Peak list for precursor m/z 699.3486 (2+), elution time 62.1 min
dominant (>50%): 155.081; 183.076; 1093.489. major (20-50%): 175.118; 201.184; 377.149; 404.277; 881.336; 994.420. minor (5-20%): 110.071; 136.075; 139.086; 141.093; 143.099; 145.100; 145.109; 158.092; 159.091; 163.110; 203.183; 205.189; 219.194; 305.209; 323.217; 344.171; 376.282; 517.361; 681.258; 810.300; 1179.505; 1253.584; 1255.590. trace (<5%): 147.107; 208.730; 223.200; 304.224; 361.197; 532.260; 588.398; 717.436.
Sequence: [+304.2054]-VIAEC[+45.9877]GNWR
ID confidence: very high
Other candidates: nothing close
Modifications: an iTRAQ 8-plex tag on the N-terminus and methylthio (MMTS) blocking on C5; Elemental formula: C53[13C]7H96N17[15N]O16S2; Theoretical neutral mass: 1396.6898 Da; Precursor mass error: -5.1 ppm; Intensity explained: 35%; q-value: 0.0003; Residues whose order the peaks leave open: G6-N7
Peaks accounted for: 175.12 y_1 | 361.20 y_2 | 532.26 y_4 | 681.26 y_5 | 810.30 y_6 | 881.34 y_7 | 994.42 y_8 | 404.28 b_1 | 517.36 b_2 | 588.40 b_3 | 717.44 b_4 | 158.09 y_1-NH3 | 344.17 y_2-NH3 | 376.28 a_1 | 159.09 imm. W

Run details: Sample species: Triticum aestivum. Flag leaf protein extracted in SDS buffer, chloroform/methanol precipitated, trypsin digested, reduced/alkylated (TCEP/MMTS), iTRAQ 8-plex labelled and pooled; high-pH C18 fractionation into 12 fractions; nanoLC C18 on Q Exactive HF, data-dependent MS/MS. Sample conditions: strain: near-isogenic line pair qDSI.4B.1-8; material: flag leaf; time: 7 days after anthesis; fraction: 8. Peptides were generated by digestion with trypsin. What were the spectra measured on? Q Exactive HF.